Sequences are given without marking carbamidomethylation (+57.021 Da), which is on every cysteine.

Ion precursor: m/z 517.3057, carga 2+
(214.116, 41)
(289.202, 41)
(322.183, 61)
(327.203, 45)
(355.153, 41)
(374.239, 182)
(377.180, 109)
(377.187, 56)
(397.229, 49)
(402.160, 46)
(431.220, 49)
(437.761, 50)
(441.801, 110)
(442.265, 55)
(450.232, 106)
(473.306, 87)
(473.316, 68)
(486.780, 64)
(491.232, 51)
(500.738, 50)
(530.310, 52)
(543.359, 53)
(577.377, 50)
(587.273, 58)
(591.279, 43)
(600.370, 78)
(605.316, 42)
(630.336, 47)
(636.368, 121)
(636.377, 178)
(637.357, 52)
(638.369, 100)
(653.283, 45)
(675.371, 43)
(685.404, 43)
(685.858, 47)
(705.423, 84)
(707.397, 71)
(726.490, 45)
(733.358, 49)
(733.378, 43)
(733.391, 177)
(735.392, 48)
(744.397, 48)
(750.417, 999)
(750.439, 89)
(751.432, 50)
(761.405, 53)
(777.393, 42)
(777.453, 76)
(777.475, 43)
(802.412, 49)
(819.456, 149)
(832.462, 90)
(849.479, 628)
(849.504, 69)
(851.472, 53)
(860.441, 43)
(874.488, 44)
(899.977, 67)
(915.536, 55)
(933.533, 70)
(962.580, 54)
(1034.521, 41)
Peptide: ALVNYVNLK [99%]
Formula: C48H80N12O13 | Intensity explained: 43% | Bonds covered: 5 of 8 | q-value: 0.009 | Protein match: DNA topoisomerase (ATP-hydrolyzing) (NEF87_004585, A0ABY6HXQ4) | Measured neutral mass: 1032.597 Da | Order taken from the database: A1-L2, N7-K9
Ions assigned:
* 214.116 = int VN
* 327.203 = int LVN
* 374.239 = y3
* 377.180 = int VNY
* 473.306 = y4
* 636.368 = y5
* 733.391 = y6-NH3
* 750.417 = y6
* 832.462 = y7-NH3
* 849.479 = y7

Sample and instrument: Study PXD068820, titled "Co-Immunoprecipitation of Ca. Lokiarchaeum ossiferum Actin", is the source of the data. Material from Candidatus Lokiarchaeum ossiferum was analysed. Conditions of this sample: material: formaldehyde-crosslinked cell lysate; treatment: anti-Lokiactin antibody pull-down; extract: immunoprecipitation, on-bead digest. Enzyme used for proteolysis: trypsin. Run on timsTOF HT.